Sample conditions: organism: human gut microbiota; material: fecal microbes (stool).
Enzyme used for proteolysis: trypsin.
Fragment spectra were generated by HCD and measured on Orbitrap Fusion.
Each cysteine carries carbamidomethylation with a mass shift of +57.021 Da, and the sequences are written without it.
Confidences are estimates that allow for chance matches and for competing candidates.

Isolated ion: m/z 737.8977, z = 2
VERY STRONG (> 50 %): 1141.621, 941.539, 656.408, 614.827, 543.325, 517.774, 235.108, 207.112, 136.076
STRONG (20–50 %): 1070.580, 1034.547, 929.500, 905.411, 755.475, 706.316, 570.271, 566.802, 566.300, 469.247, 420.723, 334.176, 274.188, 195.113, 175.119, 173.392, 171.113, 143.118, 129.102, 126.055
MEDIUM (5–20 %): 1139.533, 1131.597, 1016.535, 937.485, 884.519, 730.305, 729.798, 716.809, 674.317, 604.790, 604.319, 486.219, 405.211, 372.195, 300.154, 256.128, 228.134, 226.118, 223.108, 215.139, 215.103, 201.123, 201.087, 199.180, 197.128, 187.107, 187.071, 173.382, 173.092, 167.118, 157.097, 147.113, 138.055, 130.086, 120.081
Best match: AYVAEGEVLPVATR - 99%
PTMs: none
Formula: C66H107N17O21
Theoretical neutral mass: 1473.7827 Da
Mass error: -1.3 ppm
Bonds covered: 9 of 13
Measured neutral mass: 1473.781 Da
Residues the ladder does not order: A1-Y2, P10-T13
Peak annotations:
mz,ion
175.119,y1 +R
543.325,y5
656.408,y6 +L
755.475,y7 +V
884.519,y8 +E
941.539,y9 +G
1070.580,y10 +E
1141.621,y11 +A
235.108,b2 +AY
334.176,b3 +V
405.211,b4 +A
207.112,a2
300.154,int(VAE)
136.076,Y immonium